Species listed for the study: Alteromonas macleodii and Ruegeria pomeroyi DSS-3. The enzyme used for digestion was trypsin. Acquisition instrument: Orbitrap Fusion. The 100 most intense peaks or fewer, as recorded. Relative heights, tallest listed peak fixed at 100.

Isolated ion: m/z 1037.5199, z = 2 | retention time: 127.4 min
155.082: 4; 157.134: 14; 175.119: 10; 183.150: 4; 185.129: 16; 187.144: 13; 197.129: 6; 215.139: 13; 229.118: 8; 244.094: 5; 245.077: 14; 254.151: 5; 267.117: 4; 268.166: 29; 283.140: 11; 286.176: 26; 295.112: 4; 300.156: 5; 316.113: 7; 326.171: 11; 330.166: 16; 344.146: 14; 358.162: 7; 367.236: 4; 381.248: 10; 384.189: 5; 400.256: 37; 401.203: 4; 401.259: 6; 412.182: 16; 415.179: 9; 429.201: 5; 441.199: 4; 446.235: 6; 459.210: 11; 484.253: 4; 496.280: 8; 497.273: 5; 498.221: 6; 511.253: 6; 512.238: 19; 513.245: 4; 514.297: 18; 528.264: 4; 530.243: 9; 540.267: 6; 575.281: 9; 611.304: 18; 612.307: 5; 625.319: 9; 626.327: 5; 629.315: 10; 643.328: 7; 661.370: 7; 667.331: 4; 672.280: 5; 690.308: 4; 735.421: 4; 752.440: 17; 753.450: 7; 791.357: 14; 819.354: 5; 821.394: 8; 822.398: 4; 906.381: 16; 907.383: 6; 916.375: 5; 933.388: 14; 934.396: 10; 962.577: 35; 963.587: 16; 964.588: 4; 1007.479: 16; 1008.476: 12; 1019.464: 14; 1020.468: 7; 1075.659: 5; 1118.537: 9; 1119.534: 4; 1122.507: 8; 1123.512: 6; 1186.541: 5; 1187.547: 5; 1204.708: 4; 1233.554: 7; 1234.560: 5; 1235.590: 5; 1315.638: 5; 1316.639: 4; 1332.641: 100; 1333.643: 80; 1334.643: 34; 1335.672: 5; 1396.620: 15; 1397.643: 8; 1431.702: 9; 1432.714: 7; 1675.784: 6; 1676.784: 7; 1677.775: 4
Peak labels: 400.256 (y4), 661.370 (y6), 821.394 (y7), 1007.479 (y8), 1122.507 (y9), 1235.590 (y10), 1332.641 (y11), 1431.702 (y12), 1675.784 (y14), 185.129 (b2), 286.176 (b3), 643.328 (b6), 497.273 (y5-NH3), 268.166 (b3-H2O), 381.248 (b4-H2O), 496.280 (b5-H2O), 625.319 (b6-H2O), 157.134 (a2), 254.151 (internal PGV), 326.171 (internal EVP), 330.166 (internal TID), 344.146 (internal DEV), 358.162 (internal IDE), 441.199 (internal DEVP), 459.210 (internal TIDE), 672.280 (internal PLDWC[Carbamidomethyl]), 819.354 (internal PLDWC[Carbamidomethyl]F), 401.259 (y4 iso1), 626.327 (b6-H2O iso1), 822.398 (y7 iso1), 1008.476 (y8 iso1), 1123.512 (y9 iso1), 1333.643 (y11 iso1), 1334.643 (y11 iso2), 1432.714 (y12 iso1), 1676.784 (y14 iso1), 1677.775 (y14 iso2)
Interpretation: AITIDEVPLDWC[Carbamidomethyl]FNPGVK - 99%
Monoisotopic mass: 2073.0241 Da; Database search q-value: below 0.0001; Protein: Cyclase, putative (SPO0835, Q5LV67); Protein positions: 94-111; Taxon: Ruegeria pomeroyi; Stretches of unproven order: A1-I2, D5-E6, F13-N14, P15-K18
Further peaks fit a co-eluting peptide: ATLEMALM[Oxidation]GDGVPANEVYDVLDTDEGVDR [z=3] - 175.119 (y1), 446.235 (y4), 575.281 (y5), 690.308 (y6), 791.357 (y7), 906.381 (y8), 1019.464 (y9), 1118.537 (y10), 1233.554 (y11), 1396.620 (y12)